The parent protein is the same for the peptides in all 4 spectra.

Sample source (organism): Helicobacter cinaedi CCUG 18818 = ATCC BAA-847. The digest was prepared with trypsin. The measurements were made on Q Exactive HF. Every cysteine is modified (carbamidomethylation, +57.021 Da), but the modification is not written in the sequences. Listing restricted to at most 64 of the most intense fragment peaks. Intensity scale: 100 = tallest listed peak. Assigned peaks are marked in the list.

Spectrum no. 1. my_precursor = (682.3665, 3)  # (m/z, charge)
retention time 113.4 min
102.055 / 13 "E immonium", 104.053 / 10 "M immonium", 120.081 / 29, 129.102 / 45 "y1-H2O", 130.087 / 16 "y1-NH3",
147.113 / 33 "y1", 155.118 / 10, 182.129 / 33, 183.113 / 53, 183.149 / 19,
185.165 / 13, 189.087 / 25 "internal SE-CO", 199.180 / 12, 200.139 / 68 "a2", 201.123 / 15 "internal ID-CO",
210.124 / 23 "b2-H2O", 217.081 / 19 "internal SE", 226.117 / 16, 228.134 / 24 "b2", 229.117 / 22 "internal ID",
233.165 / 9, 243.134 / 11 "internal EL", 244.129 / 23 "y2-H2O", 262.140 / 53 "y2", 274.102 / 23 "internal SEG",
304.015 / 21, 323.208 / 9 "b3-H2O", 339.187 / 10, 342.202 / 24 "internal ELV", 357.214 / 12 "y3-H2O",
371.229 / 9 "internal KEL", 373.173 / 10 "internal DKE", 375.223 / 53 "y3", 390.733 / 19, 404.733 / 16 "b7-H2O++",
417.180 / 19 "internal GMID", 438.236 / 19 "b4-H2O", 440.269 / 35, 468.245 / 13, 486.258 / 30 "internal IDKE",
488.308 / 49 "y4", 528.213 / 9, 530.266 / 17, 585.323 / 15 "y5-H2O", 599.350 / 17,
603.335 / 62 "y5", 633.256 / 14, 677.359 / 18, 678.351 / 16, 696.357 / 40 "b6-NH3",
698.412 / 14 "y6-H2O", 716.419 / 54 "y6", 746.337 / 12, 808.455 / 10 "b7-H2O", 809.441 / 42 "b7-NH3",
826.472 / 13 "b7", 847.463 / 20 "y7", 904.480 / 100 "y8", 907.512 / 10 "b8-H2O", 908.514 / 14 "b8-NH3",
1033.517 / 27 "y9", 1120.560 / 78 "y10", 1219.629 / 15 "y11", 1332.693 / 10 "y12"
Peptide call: QVIDKELVSEGMIDILDK
Confidence: almost certain, 99%

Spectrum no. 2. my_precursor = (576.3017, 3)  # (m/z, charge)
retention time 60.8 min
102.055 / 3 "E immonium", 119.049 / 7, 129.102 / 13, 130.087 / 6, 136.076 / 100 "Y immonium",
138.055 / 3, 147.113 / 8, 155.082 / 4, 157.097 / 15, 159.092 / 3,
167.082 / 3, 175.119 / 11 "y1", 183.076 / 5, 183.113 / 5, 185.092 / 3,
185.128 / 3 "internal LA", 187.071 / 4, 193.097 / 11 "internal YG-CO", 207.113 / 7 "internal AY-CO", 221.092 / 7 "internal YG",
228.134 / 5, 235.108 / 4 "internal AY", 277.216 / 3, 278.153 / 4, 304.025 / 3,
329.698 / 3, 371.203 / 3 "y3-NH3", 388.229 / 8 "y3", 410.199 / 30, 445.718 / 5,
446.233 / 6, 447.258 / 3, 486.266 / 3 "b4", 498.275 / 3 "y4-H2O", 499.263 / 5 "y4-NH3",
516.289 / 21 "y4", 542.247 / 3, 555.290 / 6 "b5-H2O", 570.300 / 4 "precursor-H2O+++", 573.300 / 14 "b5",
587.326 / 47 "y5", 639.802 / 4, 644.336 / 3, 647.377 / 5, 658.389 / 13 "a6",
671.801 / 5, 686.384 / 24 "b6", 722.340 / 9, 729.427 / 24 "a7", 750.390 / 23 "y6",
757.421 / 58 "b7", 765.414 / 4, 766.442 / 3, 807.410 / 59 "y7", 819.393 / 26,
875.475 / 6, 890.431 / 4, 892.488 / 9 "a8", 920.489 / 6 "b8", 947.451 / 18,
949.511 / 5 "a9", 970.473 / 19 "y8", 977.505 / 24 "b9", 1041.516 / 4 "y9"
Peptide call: LRSESLAYGYAQNVR
Confidence: almost certain, 99%

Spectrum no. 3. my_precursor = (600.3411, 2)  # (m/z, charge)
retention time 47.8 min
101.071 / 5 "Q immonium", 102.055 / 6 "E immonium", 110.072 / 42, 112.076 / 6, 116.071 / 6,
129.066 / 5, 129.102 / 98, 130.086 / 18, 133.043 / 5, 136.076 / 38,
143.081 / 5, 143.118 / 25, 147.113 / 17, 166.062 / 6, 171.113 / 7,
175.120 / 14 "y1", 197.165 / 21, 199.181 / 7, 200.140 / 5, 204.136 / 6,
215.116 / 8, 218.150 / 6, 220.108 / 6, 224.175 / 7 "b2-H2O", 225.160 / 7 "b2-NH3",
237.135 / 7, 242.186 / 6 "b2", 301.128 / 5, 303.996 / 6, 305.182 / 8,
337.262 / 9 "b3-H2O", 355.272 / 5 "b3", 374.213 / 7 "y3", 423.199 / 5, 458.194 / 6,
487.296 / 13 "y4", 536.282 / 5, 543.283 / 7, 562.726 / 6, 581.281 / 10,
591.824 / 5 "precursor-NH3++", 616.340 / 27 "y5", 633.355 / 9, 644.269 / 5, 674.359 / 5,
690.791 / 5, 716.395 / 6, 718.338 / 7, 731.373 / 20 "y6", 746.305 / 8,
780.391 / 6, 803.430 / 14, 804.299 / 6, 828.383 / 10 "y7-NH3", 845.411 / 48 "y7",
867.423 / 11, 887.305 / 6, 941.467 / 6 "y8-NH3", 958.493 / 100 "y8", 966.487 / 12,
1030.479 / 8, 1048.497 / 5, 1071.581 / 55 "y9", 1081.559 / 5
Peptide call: KLLNDELQAR
Confidence: almost certain, 99%
Another precursor seems to contribute: AVYSM(ox)TNLTGK, charge 2, m/z 600.80; its peaks: 147.113 (y1), 171.113 (b2), 204.136 (y2), 305.182 (y3), 633.355 (y6), 780.391 (y7), 867.423 (y8)

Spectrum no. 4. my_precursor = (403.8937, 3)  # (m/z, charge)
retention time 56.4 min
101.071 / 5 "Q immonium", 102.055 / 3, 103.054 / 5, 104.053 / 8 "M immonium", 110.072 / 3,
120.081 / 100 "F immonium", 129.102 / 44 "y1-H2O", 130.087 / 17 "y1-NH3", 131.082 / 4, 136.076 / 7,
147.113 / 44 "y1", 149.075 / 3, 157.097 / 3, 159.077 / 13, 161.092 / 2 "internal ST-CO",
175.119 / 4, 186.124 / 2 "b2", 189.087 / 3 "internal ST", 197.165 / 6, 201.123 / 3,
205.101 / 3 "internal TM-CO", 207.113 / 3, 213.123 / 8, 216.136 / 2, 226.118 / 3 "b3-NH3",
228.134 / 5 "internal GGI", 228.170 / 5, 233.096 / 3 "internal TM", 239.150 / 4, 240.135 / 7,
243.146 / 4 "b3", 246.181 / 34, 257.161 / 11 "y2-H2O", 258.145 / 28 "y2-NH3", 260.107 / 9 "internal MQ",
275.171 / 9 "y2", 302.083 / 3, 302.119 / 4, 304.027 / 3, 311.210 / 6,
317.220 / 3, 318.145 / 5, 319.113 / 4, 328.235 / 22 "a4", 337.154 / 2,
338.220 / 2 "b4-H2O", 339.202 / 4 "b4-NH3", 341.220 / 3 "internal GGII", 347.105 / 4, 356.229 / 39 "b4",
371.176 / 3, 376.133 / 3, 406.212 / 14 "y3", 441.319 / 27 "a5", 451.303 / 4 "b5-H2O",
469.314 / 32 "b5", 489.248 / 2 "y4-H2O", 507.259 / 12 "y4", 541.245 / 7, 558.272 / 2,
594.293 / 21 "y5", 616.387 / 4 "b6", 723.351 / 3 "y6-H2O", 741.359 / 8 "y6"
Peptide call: KGGIIFSTMQK
Confidence: almost certain, 99%

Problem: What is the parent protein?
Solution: Type I restriction enzyme endonuclease subunit (hsdR, A0AAI8QI75).

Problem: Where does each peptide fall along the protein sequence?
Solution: KGGIIFSTMQK (378-388), LRSESLAYGYAQNVR (423-437), QVIDKELVSEGMIDILDK (816-833), KLLNDELQAR (867-876).

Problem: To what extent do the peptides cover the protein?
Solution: 5% coverage, from 54 of 1025 residues.